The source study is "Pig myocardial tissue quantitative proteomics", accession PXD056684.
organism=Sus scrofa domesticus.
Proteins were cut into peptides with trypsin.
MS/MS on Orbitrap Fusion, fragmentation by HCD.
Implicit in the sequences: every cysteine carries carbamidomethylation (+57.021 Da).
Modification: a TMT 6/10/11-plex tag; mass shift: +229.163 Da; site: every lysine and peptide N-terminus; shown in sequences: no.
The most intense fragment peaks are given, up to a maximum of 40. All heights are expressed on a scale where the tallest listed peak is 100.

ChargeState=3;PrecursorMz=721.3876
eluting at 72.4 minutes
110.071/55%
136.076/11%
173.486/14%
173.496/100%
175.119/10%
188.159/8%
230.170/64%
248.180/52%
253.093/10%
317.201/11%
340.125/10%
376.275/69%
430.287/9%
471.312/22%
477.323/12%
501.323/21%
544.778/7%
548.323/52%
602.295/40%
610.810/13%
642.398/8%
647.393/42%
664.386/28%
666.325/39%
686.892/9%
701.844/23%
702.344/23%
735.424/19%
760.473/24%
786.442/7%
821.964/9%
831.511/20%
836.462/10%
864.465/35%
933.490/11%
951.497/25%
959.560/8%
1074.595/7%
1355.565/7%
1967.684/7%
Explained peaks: 376.28 = y1 +K, 548.32 = y3 +GD, 647.39 = y4 +V, 760.47 = y5 +L, 831.51 = y6 +A, 959.56 = y7 +Q, 1074.60 = y8 +D, 317.20 = b1 +S, 430.29 = b2 +I, 501.32 = b3 +A, 664.39 = b4 +Y, 735.42 = b5 +A, 864.47 = b6 +E, 951.50 = b7 +S, 544.78 = b8 2+ +H, 602.30 = b9 2+ +D, 666.33 = b10 2+ +Q, 701.84 = b11 2+ +A, 933.49 = b7-H2O, 253.09 = int HD, 340.13 = int SHD, 110.07 = Imm-H, 136.08 = Imm-Y, 230.17 = whole tag, 702.34 = b11 2+ iso1
Top candidate: SIAYAESHDQALVGDK
Confidence in the match: 99%
Chemical formula: C89[13C]8H154N22[15N]2O31 | Calculated monoisotopic mass: 2161.1421 Da | Cleavages seen: 14 of 15 | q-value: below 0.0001 | Precursor neutral mass: 2161.141 Da